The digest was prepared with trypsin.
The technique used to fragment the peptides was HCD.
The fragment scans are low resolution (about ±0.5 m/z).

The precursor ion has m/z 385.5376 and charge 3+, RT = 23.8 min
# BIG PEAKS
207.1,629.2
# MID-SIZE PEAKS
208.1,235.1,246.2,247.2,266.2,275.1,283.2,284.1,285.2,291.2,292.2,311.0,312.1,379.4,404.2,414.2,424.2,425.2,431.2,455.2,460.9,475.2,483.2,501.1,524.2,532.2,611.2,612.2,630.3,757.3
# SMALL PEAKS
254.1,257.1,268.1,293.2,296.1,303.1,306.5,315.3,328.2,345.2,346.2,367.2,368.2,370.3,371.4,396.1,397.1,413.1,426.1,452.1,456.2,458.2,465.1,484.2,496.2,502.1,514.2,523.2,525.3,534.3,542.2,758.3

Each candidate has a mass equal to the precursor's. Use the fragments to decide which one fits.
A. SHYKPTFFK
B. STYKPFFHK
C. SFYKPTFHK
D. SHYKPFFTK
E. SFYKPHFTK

C
Matched b and y ions: 3 for A, 4 for B, 12 for C, 2 for D and 10 for E.

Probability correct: 99%
Matched peaks: 284.1 (y2+ +HK), 431.2 (y3+ +F), 532.2 (y4+ +T), 629.2 (y5+ +P), 379.4 (y6++ +K), 235.1 (b2+ +SF), 266.2 (y2-H2O+), 207.1 (a2+), 630.3 (y5+ isotope)